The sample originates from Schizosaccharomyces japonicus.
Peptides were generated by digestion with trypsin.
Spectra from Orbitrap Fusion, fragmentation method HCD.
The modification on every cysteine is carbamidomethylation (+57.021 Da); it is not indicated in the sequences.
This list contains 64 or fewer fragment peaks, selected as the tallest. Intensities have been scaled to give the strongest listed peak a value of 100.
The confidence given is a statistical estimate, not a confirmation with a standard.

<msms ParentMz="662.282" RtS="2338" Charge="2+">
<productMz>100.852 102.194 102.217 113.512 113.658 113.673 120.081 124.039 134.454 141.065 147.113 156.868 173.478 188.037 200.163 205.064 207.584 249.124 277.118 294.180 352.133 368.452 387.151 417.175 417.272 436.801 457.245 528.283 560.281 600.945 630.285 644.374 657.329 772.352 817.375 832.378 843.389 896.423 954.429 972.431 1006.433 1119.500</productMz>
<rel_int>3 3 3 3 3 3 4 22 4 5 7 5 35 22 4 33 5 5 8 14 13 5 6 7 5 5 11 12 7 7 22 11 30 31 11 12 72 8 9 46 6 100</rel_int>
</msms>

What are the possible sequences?
GM[+15.9949]FEADEAYFK
Est. probability: 99%

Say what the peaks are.
y1 +K at 147.11 | y2 +F at 294.18 | y3 +Y at 457.25 | y4 +A at 528.28 | y5 +E at 657.33 | y6 +D at 772.35 | y7 +A at 843.39 | y8 +E at 972.43 | y9 +F at 1119.50 | b2 +GM[+15.9949] at 205.06 | b3 +F at 352.13 | y8-H2O at 954.43 | b2-CH4SO at 141.07 | b4-CH4SO at 417.18 | p-CH4SO^2 at 630.29 | internal FE-CO at 249.12 | internal FE at 277.12 | internal ADEA at 387.15 | immonium F at 120.08